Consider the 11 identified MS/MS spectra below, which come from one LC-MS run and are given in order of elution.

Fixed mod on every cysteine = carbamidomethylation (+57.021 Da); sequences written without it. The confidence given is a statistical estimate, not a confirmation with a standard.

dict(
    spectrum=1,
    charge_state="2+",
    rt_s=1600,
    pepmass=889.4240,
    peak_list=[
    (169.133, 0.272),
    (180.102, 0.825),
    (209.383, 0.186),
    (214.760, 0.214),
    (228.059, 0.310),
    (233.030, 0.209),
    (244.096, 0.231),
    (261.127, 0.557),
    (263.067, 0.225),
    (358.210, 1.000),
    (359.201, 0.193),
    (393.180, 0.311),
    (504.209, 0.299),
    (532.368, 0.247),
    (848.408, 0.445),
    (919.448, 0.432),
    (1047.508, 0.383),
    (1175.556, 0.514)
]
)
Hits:
1. IM[Oxidation]DQVQQASASSSAPNK [fairly confident]
Fragment annotation:
- internal DQ, 244.096
- b2, 261.127
- y3, 358.210
- b4, 504.209
- y9, 848.408
- y10, 919.448
- y11, 1047.508

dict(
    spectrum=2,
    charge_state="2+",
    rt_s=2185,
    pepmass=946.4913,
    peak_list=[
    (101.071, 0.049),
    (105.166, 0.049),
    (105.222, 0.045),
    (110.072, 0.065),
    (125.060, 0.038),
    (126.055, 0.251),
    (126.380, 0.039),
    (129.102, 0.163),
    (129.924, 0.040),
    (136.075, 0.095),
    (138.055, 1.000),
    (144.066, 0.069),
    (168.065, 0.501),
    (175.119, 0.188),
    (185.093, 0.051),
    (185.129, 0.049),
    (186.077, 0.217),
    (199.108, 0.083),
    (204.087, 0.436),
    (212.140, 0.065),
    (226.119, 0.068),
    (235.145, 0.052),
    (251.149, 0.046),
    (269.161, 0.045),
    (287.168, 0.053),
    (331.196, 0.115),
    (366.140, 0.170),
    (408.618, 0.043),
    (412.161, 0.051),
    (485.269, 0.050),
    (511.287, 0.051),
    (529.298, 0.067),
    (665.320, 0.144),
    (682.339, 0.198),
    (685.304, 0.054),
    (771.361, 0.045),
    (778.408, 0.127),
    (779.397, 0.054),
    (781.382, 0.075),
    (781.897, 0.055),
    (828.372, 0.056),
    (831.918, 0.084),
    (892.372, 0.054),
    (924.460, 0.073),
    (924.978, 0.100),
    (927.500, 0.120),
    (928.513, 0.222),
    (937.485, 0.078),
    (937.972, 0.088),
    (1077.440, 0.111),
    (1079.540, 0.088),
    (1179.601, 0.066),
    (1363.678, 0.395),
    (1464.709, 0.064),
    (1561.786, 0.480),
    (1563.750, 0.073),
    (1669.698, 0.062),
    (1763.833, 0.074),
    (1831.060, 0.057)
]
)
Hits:
1. KTTPTPSTNSVLSTSTNR [fairly confident]
Fragment annotation:
- y1, 175.119
- b2-18, 212.140
- b3, 331.196
- b5-18, 511.287
- b5, 529.298
- y6, 665.320
- y13^2, 682.339
- y7, 778.408
- y15^2, 781.382
- y16^2, 831.918
- precursor-18^2, 937.485
- precursor-17^2, 937.972
- y11, 1179.601
- y13, 1363.678
- y14, 1464.709
- y15, 1561.786

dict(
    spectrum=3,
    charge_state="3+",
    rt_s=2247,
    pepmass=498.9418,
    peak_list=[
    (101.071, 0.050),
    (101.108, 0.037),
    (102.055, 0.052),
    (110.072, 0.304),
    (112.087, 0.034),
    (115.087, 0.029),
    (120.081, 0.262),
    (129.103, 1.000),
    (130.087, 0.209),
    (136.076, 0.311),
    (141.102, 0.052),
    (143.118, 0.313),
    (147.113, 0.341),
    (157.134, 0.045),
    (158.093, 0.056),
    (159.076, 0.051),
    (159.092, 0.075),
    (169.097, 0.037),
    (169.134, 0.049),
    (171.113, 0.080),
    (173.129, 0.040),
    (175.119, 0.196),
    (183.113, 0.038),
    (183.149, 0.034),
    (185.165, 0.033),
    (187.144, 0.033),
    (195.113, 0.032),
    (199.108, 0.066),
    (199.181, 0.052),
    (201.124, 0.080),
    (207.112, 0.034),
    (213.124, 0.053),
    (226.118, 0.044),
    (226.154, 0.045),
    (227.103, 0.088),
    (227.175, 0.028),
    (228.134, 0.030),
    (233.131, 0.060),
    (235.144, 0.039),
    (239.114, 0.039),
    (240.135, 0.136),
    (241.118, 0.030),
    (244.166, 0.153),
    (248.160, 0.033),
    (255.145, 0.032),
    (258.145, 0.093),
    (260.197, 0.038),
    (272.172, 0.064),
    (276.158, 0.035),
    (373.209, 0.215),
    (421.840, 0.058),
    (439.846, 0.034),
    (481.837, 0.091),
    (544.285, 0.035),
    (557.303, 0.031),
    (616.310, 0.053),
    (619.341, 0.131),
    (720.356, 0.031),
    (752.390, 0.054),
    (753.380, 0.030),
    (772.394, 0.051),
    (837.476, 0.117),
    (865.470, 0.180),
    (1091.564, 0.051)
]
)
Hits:
1. KEPAWRPSGIPEK [fairly confident]
Fragment annotation:
- a1, 101.108
- Imm-E, 102.055
- Imm-R-17, 112.087
- y1-18, 129.103
- y1-17, 130.087
- y1, 147.113
- Imm-W, 159.092
- b3-18^2, 169.097
- b2-18, 240.135
- b2-17, 241.118
- b2, 258.145
- y2, 276.158
- y3, 373.209
- y11^2, 619.341
- a7, 837.476
- b7, 865.470

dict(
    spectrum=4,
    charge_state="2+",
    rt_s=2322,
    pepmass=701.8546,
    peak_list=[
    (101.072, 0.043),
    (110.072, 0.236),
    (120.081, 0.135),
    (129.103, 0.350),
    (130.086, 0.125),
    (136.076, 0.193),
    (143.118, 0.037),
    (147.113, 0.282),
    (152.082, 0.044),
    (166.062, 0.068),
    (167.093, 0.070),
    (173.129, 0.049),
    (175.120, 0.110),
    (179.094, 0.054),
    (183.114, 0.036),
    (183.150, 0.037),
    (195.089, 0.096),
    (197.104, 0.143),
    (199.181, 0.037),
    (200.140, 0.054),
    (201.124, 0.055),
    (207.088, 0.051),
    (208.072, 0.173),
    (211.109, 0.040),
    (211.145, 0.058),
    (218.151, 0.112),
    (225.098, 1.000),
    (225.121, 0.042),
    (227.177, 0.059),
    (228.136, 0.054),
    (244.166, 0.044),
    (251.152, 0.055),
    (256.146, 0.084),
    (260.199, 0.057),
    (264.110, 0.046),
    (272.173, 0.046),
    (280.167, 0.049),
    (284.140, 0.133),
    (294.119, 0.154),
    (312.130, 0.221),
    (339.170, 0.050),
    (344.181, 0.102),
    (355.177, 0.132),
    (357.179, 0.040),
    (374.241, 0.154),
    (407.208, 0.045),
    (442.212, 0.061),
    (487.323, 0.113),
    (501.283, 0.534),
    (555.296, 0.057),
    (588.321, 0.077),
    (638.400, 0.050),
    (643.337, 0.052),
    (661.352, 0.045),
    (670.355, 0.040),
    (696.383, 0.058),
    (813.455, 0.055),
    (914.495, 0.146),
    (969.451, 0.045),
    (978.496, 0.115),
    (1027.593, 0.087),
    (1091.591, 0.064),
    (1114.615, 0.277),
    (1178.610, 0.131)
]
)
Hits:
1. SHSITNM[Oxidation]EIGGLK [confident]
Fragment annotation:
- Imm-H, 110.072
- y1-18, 129.103
- y1-17, 130.086
- y1, 147.113
- internal SI-28, 173.129
- internal SI-18, 183.114
- a2, 197.104
- internal SI, 201.124
- b2-18, 207.088
- b2, 225.098
- internal IGG, 228.136
- y2, 260.199
- a3, 284.140
- b3-18, 294.119
- b3, 312.130
- internal EIGG, 357.179
- y4, 374.241
- b4-18, 407.208
- y5, 487.323
- y9-64, 914.495
- y9, 978.496
- y10, 1091.591
- y11-64, 1114.615
- y11, 1178.610

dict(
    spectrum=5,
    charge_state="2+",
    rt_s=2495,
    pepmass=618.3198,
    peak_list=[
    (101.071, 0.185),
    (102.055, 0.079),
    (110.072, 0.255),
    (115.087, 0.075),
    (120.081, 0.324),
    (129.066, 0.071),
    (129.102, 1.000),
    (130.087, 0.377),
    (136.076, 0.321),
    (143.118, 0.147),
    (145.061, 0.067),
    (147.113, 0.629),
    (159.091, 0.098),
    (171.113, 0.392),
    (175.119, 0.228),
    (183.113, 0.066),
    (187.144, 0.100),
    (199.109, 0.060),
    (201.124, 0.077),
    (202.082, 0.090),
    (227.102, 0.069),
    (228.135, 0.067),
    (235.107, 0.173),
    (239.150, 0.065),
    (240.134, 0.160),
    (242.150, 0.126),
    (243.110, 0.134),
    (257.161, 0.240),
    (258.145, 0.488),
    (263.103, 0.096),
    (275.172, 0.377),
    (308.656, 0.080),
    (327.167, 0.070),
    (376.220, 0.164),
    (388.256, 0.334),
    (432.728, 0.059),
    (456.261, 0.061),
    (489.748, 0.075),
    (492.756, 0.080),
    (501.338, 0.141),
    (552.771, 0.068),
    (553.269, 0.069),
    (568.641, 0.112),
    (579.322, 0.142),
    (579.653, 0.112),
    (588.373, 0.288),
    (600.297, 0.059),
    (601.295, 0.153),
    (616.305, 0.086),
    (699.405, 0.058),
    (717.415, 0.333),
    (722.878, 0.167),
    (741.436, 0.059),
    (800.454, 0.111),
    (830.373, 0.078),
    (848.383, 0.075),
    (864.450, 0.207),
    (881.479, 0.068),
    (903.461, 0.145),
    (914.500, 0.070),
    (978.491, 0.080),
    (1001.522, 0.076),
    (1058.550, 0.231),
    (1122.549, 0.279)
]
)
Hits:
1. IGSNM[Oxidation]ESLLQK [confident]
Fragment annotation:
- Imm-Q, 101.071
- Imm-E, 102.055
- y1-18, 129.102
- y1-17, 130.087
- a2, 143.118
- internal GS, 145.061
- y1, 147.113
- b2, 171.113
- internal SL-18, 183.113
- internal SL, 201.124
- internal SN, 202.082
- b3-18, 240.134
- internal LQ, 242.150
- y2-18, 257.161
- b3, 258.145
- y2, 275.172
- y3, 388.256
- y7^2, 432.728
- y8^2, 489.748
- y4, 501.338
- y10-18^2, 552.771
- y10-17^2, 553.269
- y5, 588.373
- y6-18, 699.405
- y6, 717.415
- y7-64, 800.454
- b8-18, 830.373
- b8, 848.383
- y7, 864.450
- y8-64, 914.500
- y8, 978.491
- y9-64, 1001.522
- y10-64, 1058.550
- y10, 1122.549

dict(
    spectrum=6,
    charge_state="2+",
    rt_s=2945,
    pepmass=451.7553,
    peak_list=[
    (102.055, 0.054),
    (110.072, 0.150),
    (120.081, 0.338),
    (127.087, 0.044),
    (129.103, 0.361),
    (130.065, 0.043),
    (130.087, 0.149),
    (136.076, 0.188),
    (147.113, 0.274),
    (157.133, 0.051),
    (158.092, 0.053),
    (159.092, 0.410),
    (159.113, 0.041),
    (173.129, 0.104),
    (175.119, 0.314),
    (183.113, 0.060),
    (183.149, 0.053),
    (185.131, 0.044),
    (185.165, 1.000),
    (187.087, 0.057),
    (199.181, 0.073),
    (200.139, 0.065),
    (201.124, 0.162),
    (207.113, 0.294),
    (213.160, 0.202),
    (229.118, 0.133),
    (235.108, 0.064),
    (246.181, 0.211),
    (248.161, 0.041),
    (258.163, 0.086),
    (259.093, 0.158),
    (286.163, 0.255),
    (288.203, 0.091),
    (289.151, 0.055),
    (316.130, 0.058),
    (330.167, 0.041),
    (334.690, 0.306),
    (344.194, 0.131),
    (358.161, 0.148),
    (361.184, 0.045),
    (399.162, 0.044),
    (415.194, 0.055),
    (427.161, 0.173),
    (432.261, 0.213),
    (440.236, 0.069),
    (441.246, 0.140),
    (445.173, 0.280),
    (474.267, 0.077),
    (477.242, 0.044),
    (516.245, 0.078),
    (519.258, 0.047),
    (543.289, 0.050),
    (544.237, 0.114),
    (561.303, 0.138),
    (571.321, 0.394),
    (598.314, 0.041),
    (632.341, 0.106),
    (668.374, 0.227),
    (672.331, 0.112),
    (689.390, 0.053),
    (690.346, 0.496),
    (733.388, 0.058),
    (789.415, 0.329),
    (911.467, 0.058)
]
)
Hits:
1. IVEEWVK [confident]
Fragment annotation:
- Imm-E, 102.055
- y1-18, 129.103
- y1-17, 130.087
- y1, 147.113
- Imm-W, 159.092
- a2, 185.165
- b2, 213.160
- y2, 246.181
- internal VEE, 358.161
- internal EEW-18, 427.161
- y3, 432.261
- internal EEW, 445.173
- y4-18, 543.289
- internal VEEW, 544.237
- y4, 561.303
- y5-18, 672.331
- y5, 690.346
- y6, 789.415

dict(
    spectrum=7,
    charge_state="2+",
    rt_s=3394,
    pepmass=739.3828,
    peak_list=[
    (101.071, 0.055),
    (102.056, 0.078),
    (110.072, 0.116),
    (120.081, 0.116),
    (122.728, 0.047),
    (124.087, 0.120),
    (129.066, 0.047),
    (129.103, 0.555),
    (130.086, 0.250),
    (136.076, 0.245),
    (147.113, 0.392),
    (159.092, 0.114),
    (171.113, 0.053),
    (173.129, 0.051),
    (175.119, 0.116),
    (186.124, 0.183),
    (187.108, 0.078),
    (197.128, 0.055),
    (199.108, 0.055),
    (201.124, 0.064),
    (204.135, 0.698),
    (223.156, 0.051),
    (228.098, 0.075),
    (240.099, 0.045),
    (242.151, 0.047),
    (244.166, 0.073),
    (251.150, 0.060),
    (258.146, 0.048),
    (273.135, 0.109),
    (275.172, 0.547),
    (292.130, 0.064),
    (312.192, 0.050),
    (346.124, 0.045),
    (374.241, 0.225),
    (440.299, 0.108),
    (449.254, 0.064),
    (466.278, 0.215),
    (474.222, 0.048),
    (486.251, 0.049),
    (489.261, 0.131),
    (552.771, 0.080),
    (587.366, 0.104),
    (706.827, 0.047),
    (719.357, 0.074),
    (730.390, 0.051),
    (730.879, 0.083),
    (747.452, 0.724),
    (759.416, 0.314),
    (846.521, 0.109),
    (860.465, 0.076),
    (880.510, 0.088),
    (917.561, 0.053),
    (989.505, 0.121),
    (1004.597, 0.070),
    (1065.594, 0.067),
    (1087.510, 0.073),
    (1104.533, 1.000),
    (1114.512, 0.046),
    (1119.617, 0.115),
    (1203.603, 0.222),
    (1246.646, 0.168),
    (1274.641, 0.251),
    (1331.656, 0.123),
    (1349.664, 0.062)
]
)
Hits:
1. RLGIFGDTEDVAGK [fairly confident]
Fragment annotation:
- internal AG-28, 101.071
- Imm-E, 102.056
- Imm-F, 120.081
- internal AG, 129.066
- y1-18, 129.103
- y1-17, 130.086
- y1, 147.113
- internal LG, 171.113
- y2-18, 186.124
- y2-17, 187.108
- y2, 204.135
- y3-17, 258.146
- y3, 275.172
- internal DTE, 346.124
- y4, 374.241
- b4, 440.299
- b9-18^2, 486.251
- b10^2, 552.771
- b5, 587.366
- y7, 719.357
- precursor-17^2, 730.879
- b7, 759.416
- b8, 860.465
- b9, 989.505
- b10-17, 1087.510
- b10, 1104.533
- b11, 1203.603
- a12, 1246.646
- b12, 1274.641
- b13, 1331.656

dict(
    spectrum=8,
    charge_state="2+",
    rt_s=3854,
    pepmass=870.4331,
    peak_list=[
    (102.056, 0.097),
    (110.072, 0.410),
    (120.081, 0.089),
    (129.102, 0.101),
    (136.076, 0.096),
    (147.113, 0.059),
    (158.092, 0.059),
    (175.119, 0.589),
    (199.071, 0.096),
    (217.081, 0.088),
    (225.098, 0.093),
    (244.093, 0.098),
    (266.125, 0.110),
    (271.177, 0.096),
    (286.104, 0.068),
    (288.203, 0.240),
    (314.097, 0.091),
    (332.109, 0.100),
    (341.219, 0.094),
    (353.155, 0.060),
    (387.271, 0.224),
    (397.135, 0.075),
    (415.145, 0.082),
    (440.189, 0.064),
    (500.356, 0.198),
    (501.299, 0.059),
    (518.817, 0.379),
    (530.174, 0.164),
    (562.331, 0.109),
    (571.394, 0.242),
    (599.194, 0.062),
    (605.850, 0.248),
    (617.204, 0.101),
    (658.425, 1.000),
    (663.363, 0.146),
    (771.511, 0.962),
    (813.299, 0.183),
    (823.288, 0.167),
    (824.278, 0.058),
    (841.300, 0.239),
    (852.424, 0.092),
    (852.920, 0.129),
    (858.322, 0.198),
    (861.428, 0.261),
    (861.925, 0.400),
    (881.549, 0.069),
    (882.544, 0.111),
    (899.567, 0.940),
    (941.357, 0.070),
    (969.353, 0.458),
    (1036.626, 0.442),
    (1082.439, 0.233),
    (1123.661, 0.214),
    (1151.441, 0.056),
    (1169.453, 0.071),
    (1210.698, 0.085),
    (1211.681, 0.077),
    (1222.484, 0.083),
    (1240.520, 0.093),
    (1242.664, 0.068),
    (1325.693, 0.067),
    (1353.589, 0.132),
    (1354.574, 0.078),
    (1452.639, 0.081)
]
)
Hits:
1. [Gln->pyro-Glu]-QSSEDSSHQISALVLR [confident]
Fragment annotation:
- Imm-E, 102.056
- Imm-H, 110.072
- y1-17, 158.092
- y1, 175.119
- b2, 199.071
- internal SE, 217.081
- internal SH, 225.098
- internal HQ, 266.125
- y2-17, 271.177
- b3, 286.104
- y2, 288.203
- internal SED-18, 314.097
- internal SED, 332.109
- internal SHQ, 353.155
- y3, 387.271
- b4-18, 397.135
- b4, 415.145
- internal SSHQ, 440.189
- y4, 500.356
- y9^2, 518.817
- b5, 530.174
- y10^2, 562.331
- y5, 571.394
- b6-18, 599.194
- y11^2, 605.850
- b6, 617.204
- y6, 658.425
- y12^2, 663.363
- y7, 771.511
- a8, 813.299
- b8-18, 823.288
- b8-17, 824.278
- b8, 841.300
- precursor-18^2, 861.428
- precursor-17^2, 861.925
- y8-18, 881.549
- y8-17, 882.544
- y8, 899.567
- a9, 941.357
- b9, 969.353
- y9, 1036.626
- b10, 1082.439
- y10, 1123.661
- y11, 1210.698
- b12, 1240.520
- b13, 1353.589

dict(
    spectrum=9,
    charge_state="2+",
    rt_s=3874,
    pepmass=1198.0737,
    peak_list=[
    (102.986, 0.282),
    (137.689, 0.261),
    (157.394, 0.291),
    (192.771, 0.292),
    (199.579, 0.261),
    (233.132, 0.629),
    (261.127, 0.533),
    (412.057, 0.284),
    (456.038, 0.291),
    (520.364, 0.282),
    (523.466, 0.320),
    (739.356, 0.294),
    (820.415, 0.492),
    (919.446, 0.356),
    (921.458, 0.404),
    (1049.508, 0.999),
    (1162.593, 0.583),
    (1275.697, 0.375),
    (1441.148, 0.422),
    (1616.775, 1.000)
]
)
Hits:
1. M[Oxidation]LSETSNPEDLIQTSSTEQLR [fairly confident]
Fragment annotation:
- a2, 233.132
- b2, 261.127
- y7, 820.415
- y8, 921.458
- y9, 1049.508
- y10, 1162.593
- y11, 1275.697

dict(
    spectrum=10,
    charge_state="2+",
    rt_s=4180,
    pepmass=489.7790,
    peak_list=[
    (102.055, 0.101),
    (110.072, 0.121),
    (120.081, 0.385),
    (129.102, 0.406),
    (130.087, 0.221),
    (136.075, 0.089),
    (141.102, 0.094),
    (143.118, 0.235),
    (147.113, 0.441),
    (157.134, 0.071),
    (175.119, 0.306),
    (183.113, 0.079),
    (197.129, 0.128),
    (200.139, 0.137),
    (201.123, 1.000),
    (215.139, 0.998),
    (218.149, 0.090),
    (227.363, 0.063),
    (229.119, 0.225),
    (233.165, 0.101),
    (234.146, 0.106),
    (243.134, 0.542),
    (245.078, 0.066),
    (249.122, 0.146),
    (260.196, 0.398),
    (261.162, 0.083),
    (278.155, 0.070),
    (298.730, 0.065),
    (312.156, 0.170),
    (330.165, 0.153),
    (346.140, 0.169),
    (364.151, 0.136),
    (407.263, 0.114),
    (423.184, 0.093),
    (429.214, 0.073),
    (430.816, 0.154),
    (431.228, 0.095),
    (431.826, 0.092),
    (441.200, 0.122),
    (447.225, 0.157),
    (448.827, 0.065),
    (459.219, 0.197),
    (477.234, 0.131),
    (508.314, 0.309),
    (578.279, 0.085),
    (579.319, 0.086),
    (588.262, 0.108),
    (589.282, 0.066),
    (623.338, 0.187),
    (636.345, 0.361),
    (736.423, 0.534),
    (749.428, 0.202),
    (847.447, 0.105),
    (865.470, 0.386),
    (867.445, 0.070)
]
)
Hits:
1. IEIDTFIK [confident]
Fragment annotation:
- Imm-E, 102.055
- Imm-F, 120.081
- y1-18, 129.102
- y1-17, 130.087
- y1, 147.113
- internal ID-28, 201.123
- a2, 215.139
- internal ID, 229.119
- b2, 243.134
- internal TF, 249.122
- y2, 260.196
- internal IDT-18, 312.156
- internal IDT, 330.165
- internal DTF-18, 346.140
- internal DTF, 364.151
- y3, 407.263
- internal IDTF, 477.234
- y4, 508.314
- y5, 623.338
- y6, 736.423
- y7-18, 847.447
- y7, 865.470

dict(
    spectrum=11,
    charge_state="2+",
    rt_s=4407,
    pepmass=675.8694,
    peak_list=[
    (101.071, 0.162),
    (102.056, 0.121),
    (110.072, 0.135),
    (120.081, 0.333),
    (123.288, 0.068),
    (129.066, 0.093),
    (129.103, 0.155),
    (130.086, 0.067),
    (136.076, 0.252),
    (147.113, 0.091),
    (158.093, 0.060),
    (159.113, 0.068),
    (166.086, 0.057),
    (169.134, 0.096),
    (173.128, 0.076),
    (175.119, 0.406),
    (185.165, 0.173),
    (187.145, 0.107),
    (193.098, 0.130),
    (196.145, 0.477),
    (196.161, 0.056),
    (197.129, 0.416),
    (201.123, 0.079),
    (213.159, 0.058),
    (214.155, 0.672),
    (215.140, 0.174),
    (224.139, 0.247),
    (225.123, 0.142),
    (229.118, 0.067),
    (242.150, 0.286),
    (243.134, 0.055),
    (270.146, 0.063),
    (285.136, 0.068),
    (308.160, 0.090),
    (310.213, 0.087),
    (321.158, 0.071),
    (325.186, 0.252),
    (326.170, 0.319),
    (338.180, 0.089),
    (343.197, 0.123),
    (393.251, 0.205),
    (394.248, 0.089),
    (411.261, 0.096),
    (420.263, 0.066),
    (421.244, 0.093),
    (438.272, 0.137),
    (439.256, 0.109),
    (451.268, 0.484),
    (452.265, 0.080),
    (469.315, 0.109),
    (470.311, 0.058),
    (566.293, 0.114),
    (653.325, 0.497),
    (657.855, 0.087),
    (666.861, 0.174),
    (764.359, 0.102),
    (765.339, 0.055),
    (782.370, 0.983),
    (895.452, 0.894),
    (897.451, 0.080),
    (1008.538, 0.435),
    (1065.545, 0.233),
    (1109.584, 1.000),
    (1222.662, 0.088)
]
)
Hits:
1. QLTLLESDLYR [confident]
Fragment annotation:
- a1, 101.071
- Imm-E, 102.056
- Imm-Y, 136.076
- y1-17, 158.093
- y1, 175.119
- internal LT-28, 187.145
- internal LT-18, 197.129
- internal DL-28, 201.123
- a2, 214.155
- internal LT, 215.140
- b2-18, 224.139
- b2-17, 225.123
- internal DL, 229.118
- b2, 242.150
- internal LE, 243.134
- y2-17, 321.158
- b3-18, 325.186
- b3-17, 326.170
- y2, 338.180
- b3, 343.197
- b4-18, 438.272
- b4-17, 439.256
- y3, 451.268
- y4, 566.293
- y5, 653.325
- precursor-18^2, 666.861
- y6-18, 764.359
- y6-17, 765.339
- y6, 782.370
- y7, 895.452
- y8, 1008.538
- y9, 1109.584
- y10, 1222.662

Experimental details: The sample analysed here came from Homo sapiens. The sample: strain: VCaP; material: prostate cancer cell line. Enzyme: trypsin. Instrument: Q Exactive Plus, HCD.